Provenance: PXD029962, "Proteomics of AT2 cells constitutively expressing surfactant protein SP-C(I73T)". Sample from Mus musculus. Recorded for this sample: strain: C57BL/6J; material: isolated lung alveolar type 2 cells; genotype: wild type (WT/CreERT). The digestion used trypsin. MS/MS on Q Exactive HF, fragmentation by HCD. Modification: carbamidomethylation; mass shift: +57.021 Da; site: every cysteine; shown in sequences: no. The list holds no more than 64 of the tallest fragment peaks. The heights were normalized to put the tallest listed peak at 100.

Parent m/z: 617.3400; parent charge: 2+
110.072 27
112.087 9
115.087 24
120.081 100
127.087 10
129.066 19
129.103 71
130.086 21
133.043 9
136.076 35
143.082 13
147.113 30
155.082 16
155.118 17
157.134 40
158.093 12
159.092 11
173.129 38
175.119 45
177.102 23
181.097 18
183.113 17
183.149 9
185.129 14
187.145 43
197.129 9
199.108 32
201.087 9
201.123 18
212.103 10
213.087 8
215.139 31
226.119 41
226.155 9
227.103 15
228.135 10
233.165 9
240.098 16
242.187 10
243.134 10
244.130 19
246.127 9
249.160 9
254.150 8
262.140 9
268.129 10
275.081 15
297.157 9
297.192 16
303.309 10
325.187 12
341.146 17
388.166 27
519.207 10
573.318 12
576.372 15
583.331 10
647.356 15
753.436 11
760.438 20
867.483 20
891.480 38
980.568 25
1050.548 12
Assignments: y1 at 147.113, y5 at 647.356, y6 at 760.438, y7 at 891.480, b2 at 143.082, b3 at 244.130, y1-H2O at 129.103, y1-NH3 at 130.086, y2-H2O at 242.187, b3-H2O at 226.119, b4-H2O at 325.187, a2 at 115.087, imm C(cam) at 133.043
Best candidate: AATVMINCLLK
Estimated probability: 99%
Modified residues: only the fixed ones; Elemental formula: C53H96N14O15S2; Precursor error: +2.7 ppm; Intensity explained: 26%; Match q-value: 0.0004; Residues the ladder does not order: N7-L10
Another precursor seems to contribute: EQTLSPTIINGLHSIAR (3+, m/z 617.34): y1 at 175.119, y5 at 583.331, y7 at 753.436, y8 at 867.483, y9 at 980.568